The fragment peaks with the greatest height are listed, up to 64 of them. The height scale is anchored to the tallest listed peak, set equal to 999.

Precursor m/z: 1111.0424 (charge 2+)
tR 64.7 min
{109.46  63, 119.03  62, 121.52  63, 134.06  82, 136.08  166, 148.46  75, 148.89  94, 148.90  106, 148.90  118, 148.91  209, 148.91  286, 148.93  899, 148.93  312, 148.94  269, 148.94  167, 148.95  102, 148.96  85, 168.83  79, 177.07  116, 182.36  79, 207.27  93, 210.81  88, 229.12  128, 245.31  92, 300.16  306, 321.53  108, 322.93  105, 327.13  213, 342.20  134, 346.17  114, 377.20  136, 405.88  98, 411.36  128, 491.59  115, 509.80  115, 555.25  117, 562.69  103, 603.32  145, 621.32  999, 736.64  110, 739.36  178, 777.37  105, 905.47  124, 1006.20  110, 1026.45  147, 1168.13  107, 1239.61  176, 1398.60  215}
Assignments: 377.20 -> y3, 621.32 -> y5, 905.47 -> y8, 300.16 -> b3, 739.36 -> b6, 603.32 -> y5-H2O, 346.17 -> internal PFT, 555.25 -> internal LDYY, 136.08 -> imm(Y)
Top hit: ALDYYLLMDAFGNIPFTEK (0.90)
Modifications: none
Monoisotopic mass: 2220.0813 Da
Error: -5.0 ppm
Intensity explained: 28%
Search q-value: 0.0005
Neutral mass: 2220.070 Da

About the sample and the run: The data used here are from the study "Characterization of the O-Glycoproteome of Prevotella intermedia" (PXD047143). This sample is of Prevotella intermedia ATCC 25611 = DSM 20706 origin. The sample: strain: ATCC 25611. Enzyme used for proteolysis: trypsin. Acquisition was done on Orbitrap Fusion Lumos.